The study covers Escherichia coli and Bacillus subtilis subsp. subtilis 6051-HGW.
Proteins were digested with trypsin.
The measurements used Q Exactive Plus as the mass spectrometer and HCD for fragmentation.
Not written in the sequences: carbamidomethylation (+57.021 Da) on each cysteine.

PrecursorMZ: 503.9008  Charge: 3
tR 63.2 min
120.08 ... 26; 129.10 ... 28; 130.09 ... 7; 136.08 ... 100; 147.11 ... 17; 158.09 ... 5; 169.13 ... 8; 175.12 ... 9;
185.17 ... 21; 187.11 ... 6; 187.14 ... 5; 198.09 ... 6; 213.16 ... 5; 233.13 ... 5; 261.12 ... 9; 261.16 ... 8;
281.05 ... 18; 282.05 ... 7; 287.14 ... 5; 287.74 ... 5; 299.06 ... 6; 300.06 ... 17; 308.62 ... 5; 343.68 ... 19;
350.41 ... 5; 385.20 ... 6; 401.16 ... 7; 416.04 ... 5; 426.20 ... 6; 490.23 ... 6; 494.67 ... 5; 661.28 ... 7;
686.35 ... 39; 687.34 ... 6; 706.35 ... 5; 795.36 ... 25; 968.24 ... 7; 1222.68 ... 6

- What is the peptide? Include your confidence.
  1. VGDEPYYPVNDNK: 0.99

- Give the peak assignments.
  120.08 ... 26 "?"; 129.10 ... 28 "a2"; 130.09 ... 7 "y1-17"; 136.08 ... 100 "imm(Y)"; 147.11 ... 17 "y1"; 158.09 ... 5 "?"; 169.13 ... 8 "?"; 175.12 ... 9 "?";
185.17 ... 21 "?"; 187.11 ... 6 "?"; 187.14 ... 5 "?"; 198.09 ... 6 "?"; 213.16 ... 5 "?"; 233.13 ... 5 "internal PY-28"; 261.12 ... 9 "internal PY"; 261.16 ... 8 "y2";
281.05 ... 18 "?"; 282.05 ... 7 "?"; 287.14 ... 5 "?"; 287.74 ... 5 "?"; 299.06 ... 6 "?"; 300.06 ... 17 "?"; 308.62 ... 5 "?"; 343.68 ... 19 "y6^2+";
350.41 ... 5 "?"; 385.20 ... 6 "?"; 401.16 ... 7 "b4"; 416.04 ... 5 "?"; 426.20 ... 6 "internal PVND"; 490.23 ... 6 "y4"; 494.67 ... 5 "?"; 661.28 ... 7 "b6";
686.35 ... 39 "y6"; 687.34 ... 6 "?"; 706.35 ... 5 "?"; 795.36 ... 25 "?"; 968.24 ... 7 "?"; 1222.68 ... 6 "?"